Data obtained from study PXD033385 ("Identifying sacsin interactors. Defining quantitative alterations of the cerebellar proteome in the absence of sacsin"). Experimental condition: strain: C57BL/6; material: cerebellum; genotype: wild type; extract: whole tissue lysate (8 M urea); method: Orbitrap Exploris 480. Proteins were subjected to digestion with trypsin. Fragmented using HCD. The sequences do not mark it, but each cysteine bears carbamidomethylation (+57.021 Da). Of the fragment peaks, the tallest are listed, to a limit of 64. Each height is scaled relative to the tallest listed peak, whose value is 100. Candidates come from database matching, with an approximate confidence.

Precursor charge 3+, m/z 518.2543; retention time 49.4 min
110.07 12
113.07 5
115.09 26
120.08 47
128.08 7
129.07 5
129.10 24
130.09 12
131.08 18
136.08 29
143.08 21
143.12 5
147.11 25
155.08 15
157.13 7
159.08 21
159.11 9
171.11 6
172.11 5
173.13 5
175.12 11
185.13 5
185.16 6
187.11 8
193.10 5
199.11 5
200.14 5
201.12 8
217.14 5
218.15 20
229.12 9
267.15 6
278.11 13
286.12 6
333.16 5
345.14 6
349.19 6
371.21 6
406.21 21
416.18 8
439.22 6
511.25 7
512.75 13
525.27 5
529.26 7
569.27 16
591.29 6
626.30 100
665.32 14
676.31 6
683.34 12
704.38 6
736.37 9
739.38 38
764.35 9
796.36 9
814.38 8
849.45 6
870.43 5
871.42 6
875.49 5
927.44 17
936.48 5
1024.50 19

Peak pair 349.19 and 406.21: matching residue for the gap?
The interval measures 57.02 and matches glycine (G), residue mass 57.02.

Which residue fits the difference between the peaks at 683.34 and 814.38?
Between the peaks lies a gap of 131.04, matching methionine (M), for which the residue mass is 131.04.

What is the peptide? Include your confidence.
#1 AALDGTPGMIGYGMAK [confident, 99%]

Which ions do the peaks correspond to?
626.30 y6, 739.38 y7, 136.08 imm Y, 115.09 a2, 147.11 y1, 129.10 y1-H2O, 406.21 y4, 159.08 internal GT, 143.08 b2, 218.15 y2, 1024.50 y10, 131.08 internal GT-CO, 569.27 y5, 155.08 internal PG, 665.32 b8-H2O, 512.75 y10^2, 278.11 internal GYG, 130.09 y1-NH3, 683.34 b8, 796.36 b9-H2O, 229.12 internal LD, 814.38 b9, 201.12 y2-NH3, 511.25 b6-H2O, 157.13 internal AL-CO, 529.26 b6, 286.12 internal PGM, 171.11 internal IG, 349.19 y3, 143.12 internal IG-CO, 185.13 internal AL, 870.43 y8, 199.11 internal TP, 200.14 y2-H2O